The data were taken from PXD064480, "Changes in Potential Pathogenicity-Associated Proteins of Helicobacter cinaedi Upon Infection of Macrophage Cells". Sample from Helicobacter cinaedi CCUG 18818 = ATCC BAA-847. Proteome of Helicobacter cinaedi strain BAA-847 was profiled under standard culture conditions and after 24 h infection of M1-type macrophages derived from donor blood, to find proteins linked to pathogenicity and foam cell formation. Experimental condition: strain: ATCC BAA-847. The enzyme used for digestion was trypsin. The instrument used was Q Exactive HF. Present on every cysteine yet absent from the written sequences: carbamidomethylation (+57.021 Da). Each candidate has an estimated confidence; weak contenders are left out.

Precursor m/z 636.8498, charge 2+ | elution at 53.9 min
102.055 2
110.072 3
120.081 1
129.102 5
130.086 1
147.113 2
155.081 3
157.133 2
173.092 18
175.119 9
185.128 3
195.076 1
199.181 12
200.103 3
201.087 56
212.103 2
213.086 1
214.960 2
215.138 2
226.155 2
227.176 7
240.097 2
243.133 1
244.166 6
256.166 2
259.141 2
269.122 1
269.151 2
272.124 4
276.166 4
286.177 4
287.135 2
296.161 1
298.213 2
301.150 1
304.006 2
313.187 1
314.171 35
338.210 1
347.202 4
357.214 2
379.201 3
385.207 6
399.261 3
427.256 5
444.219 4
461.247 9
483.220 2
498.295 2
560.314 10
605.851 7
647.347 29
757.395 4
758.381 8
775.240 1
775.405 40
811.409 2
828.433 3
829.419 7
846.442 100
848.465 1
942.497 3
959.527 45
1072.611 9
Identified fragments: [(175.119, "y1 +R"), (276.166, "y2 +T"), (347.202, "y3 +A"), (461.247, "y4 +N"), (560.314, "y5 +V"), (647.347, "y6 +S"), (775.405, "y7 +Q"), (846.442, "y8 +A"), (959.527, "y9 +I"), (1072.611, "y10 +I"), (201.087, "b2 +AE"), (314.171, "b3 +I"), (427.256, "b4 +I"), (498.295, "b5 +A"), (259.141, "y2-NH3"), (444.219, "y4-NH3"), (757.395, "y7-H2O"), (758.381, "y7-NH3"), (379.201, "y7-H2O++"), (828.433, "y8-H2O"), (829.419, "y8-NH3"), (942.497, "y9-NH3"), (296.161, "b3-H2O"), (173.092, "a2"), (286.177, "a3"), (399.261, "a4"), (157.133, "internal IA-CO"), (185.128, "internal IA"), (199.181, "internal II-CO"), (200.103, "internal AQ"), (215.138, "internal EI-CO"), (227.176, "internal II"), (243.133, "internal EI"), (269.122, "internal AQS-H2O"), (287.135, "internal AQS"), (298.213, "internal IIA"), (301.150, "internal SVN"), (313.187, "internal IAQ"), (102.055, "imm(E)")]
Matches: {"AEIIAQSVNATR": "99%"}
Molecular formula: C53H93N17O19 | Error: +1.3 ppm | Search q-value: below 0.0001 | Source protein: Probable cytosol aminopeptidase (pepA, A0ABN0BAT5) | Protein positions: 144-155 | Observed mass: 1271.685 Da